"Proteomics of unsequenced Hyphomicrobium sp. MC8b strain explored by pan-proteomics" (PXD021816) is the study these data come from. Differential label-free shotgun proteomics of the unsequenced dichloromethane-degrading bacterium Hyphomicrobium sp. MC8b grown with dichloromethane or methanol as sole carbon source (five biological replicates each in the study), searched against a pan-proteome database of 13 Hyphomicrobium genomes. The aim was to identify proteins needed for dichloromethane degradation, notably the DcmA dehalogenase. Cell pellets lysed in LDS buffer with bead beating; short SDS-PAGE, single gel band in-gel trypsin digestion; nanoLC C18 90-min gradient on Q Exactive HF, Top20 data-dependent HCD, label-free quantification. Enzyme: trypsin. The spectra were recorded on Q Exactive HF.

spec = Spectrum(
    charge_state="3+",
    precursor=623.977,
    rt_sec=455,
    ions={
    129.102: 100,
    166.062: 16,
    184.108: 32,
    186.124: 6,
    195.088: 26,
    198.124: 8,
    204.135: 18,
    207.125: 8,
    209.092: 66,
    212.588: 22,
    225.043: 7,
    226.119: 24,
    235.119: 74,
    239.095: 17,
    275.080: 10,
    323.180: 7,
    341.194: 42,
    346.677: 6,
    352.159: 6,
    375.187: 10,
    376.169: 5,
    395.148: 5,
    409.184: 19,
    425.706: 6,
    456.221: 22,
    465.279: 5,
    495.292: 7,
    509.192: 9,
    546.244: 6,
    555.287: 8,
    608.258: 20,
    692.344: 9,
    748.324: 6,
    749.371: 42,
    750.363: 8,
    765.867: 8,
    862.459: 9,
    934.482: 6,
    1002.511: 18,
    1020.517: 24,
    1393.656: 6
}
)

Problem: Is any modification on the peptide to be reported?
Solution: Yes, it is modified: carbamidomethylation on C5.

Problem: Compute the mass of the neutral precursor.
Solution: 1868.909 Da, obtained as 3 × (m/z − 1.00728).

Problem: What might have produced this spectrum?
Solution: NKPHC(cam)NVGTIGHVDHGK
Match probability: 99%
Runners-up: none found

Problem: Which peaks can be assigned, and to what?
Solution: 129.102 = y1-H2O, 186.124 = y2-H2O, 204.135 = y2, 226.119 = b2-NH3, 323.180 = y3-H2O, 341.194 = y3, 346.677 = y6(2+), 352.159 = internal HVD, 375.187 = y7(2+), 376.169 = b6(2+), 395.148 = internal PHC(cam), 409.184 = internal GHVD, 425.706 = b7(2+), 456.221 = y4, 509.192 = internal PHC(cam)N, 555.287 = y5, 608.258 = internal PHC(cam)NV, 692.344 = y6, 749.371 = y7, 765.867 = y14(2+), 862.459 = y8, 1002.511 = y10-H2O, 1020.517 = y10, 1393.656 = y13

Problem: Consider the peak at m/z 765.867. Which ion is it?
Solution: You are looking at y14(2+) at m/z 765.867, which corresponds to the last 14 residues (HCNVGTIGHVDHGK), charge 2+.

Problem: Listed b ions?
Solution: b6 and b7.

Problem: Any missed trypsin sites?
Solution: Count: 0.